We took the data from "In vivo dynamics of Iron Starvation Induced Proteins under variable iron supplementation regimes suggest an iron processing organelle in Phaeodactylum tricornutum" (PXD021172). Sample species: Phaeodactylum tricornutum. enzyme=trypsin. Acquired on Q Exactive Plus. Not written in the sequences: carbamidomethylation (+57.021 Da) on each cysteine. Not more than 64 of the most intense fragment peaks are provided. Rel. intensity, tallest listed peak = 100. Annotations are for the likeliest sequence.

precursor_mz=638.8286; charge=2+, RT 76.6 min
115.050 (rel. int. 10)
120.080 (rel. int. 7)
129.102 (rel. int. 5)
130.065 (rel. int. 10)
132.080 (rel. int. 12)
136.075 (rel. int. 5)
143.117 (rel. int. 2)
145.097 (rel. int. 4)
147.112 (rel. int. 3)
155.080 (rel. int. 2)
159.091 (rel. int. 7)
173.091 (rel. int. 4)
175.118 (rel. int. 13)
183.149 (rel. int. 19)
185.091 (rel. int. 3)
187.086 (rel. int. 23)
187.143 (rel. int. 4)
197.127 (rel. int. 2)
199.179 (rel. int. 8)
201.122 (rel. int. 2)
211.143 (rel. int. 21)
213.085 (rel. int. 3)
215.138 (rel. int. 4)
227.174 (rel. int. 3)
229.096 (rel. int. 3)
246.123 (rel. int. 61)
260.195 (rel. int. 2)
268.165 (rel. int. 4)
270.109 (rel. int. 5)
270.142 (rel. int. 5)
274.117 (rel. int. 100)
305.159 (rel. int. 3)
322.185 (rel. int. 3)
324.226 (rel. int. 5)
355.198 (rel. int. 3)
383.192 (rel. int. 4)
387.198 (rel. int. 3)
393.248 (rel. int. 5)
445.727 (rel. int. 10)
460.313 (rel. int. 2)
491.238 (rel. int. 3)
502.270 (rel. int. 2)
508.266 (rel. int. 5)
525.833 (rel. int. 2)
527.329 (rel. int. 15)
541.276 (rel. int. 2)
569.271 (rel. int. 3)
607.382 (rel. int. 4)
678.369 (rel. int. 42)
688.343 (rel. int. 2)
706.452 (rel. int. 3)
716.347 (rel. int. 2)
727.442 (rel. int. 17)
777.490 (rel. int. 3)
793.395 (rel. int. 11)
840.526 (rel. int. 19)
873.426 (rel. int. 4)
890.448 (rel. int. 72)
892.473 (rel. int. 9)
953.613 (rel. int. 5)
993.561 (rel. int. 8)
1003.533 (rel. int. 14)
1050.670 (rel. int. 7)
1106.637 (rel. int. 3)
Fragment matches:
120.08 → immonium F
159.09 → immonium W
175.12 → y1
183.15 → internal LP-CO
185.09 → internal PD-CO
211.14 → internal LP
213.09 → internal PD
246.12 → a2
270.11 → internal PDG
274.12 → b2
305.16 → y2-NH3
322.19 → y2
383.19 → internal LPDG
387.20 → b3
445.73 → y7++
491.24 → y3-NH3
502.27 → y8++
508.27 → y3
569.27 → internal PDGLW
678.37 → y5
793.40 → y6
873.43 → y7-NH3
890.45 → y7
1003.53 → y8
Top candidate: SWLPDGLWFR
Est. probability: 99%
Mods: none; Precursor mass error: +2.0 ppm; Intensity explained: 64%; Bonds covered: 7 of 9; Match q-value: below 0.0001; Source protein: Ferric reductase (FRE3, B7G812); Organism: Phaeodactylum tricornutum; Neutral mass: 1275.643 Da